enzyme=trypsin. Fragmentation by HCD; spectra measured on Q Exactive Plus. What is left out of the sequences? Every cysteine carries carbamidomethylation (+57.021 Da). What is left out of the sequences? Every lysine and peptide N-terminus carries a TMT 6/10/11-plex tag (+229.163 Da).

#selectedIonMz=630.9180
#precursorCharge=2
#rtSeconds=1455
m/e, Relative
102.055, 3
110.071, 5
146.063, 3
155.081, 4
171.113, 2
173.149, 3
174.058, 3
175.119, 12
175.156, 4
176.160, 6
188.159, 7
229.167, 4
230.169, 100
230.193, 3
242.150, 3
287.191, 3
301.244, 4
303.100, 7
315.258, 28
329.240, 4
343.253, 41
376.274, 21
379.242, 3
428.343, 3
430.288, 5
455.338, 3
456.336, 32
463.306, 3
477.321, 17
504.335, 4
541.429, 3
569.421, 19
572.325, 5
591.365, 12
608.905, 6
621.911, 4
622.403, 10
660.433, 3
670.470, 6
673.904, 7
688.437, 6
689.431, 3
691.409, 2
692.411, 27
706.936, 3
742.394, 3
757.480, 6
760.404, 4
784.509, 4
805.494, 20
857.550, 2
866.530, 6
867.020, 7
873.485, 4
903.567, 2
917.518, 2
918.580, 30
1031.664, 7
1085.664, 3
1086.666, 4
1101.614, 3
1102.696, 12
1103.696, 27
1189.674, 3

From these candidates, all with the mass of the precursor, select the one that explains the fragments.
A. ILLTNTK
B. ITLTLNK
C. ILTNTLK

Answer: A (ILLTNTK).

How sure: 99%
Peak identities:
- 230.169: whole tag
- 315.258: a(1)+
- 343.253: b(1)+
- 376.274: y(1)+
- 428.343: a(2)+
- 456.336: b(2)+
- 477.321: y(2)+
- 541.429: a(3)+
- 569.421: b(3)+
- 591.365: y(3)+
- 621.911: precursor-H2O++
- 622.403: precursor-NH3++
- 670.470: b(4)+
- 692.411: y(4)+
- 784.509: b(5)+
- 805.494: y(5)+
- 918.580: y(6)+